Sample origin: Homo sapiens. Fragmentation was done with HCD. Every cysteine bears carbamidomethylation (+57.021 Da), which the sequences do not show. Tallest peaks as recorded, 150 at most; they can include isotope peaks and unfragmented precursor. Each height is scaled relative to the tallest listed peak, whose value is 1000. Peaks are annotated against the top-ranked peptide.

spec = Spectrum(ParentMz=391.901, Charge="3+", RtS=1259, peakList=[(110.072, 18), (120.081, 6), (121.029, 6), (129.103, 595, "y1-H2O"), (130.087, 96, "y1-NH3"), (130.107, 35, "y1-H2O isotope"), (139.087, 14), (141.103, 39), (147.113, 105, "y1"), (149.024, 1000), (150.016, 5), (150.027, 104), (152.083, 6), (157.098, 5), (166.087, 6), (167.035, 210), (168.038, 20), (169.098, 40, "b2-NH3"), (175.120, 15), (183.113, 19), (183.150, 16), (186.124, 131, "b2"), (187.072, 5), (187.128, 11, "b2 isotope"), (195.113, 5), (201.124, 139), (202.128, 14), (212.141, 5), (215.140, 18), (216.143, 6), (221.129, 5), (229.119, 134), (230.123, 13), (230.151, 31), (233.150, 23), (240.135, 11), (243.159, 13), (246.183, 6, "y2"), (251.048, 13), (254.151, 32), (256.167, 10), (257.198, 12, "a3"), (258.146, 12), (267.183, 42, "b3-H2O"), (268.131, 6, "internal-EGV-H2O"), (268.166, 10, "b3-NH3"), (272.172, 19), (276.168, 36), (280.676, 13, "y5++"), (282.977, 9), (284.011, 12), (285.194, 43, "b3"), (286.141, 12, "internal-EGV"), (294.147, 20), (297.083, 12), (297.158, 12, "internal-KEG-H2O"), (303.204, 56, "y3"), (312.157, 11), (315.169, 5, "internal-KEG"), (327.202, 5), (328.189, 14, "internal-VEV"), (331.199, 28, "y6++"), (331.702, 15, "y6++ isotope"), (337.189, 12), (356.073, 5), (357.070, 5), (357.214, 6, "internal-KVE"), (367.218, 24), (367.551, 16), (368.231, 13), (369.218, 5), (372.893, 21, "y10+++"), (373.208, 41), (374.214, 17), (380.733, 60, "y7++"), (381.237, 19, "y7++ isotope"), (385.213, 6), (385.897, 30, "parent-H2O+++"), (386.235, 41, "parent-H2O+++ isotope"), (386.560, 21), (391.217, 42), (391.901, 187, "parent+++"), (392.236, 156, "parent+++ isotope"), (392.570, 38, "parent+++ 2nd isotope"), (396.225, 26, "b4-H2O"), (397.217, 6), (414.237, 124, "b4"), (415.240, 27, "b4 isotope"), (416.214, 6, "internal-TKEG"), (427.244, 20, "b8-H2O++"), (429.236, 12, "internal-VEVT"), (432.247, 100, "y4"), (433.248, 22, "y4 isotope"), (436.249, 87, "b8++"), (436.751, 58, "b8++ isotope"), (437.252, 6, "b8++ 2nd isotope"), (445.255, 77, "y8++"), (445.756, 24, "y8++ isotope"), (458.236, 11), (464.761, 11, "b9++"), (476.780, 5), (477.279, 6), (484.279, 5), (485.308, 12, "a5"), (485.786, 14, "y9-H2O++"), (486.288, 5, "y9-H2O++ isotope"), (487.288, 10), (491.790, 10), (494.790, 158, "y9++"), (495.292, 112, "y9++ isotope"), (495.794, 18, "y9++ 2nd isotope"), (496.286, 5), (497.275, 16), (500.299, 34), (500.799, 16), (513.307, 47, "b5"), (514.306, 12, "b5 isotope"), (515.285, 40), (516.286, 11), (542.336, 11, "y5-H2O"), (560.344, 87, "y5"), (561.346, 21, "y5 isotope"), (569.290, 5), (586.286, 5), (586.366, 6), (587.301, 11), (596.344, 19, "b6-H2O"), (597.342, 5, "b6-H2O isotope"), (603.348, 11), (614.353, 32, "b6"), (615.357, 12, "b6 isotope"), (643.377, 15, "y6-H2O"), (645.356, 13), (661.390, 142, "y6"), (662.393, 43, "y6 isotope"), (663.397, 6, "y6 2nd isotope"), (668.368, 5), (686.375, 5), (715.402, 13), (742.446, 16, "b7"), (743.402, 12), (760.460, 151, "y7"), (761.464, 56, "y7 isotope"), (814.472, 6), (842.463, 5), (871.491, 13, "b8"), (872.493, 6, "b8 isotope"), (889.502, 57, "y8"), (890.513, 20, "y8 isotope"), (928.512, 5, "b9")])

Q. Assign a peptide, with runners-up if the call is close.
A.
1. GKVEVTKEGVK	0.99